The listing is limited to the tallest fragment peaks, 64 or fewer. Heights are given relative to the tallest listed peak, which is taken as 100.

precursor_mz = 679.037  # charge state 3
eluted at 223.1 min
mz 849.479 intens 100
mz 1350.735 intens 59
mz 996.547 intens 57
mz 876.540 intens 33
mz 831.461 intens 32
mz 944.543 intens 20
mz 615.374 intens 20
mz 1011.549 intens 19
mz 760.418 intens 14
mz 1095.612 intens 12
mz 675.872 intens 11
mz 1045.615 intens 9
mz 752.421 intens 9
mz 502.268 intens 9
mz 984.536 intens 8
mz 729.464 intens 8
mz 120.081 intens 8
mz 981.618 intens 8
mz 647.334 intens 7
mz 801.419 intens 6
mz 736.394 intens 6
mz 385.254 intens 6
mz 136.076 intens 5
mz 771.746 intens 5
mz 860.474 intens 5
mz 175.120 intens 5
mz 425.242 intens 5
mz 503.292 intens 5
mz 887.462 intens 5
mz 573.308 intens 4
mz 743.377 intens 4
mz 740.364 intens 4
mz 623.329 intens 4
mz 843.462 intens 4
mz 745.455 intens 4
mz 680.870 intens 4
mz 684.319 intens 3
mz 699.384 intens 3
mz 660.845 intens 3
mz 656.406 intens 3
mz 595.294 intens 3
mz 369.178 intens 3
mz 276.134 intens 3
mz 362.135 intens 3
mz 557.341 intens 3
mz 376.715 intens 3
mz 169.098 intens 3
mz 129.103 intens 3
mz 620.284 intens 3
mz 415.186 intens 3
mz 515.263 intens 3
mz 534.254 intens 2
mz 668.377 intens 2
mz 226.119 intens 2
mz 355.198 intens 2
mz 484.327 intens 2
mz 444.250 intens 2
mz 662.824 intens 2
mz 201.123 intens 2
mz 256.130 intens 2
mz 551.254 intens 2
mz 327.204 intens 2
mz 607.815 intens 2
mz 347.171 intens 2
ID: LGPAFQAPSAVFPHMVPIR
Probability correct: 0.99
Modified residues: none
Theoretical neutral mass: 2034.0873 Da
Share of listed intensity explained: 54%
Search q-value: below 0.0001
Assignments:
120.081,imm. F
169.098,internal PA
175.120,y1
226.119,internal GPA
256.130,internal APS
276.134,internal FQ
347.171,internal AFQ
355.198,internal PSAV
376.715,y6 2+
385.254,y3
425.242,y7 2+
484.327,y4
502.268,internal PSAVF
515.263,internal PAFQA
615.374,y5
675.872,y12 2+
752.421,y6
849.479,y7
996.547,y8
1095.612,y9
1350.735,y12

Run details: Species listed for the study: Homo sapiens and Toxoplasma gondii RH. Recorded for this sample: strain: RH AP2XII-1 mAID / AP2XI-2 mAID; material: infected human foreskin fibroblast cells; genotype: AP2XII-1 and AP2XI-2 conditional double knockdown (auxin-inducible degron); treatment: indole-3-acetic acid (AP2 depletion); time: 48 h; medium: DMEM with 10% fetal bovine serum. The protein sample was treated with trypsin for digestion. Tandem mass spectra were obtained on Q Exactive HF.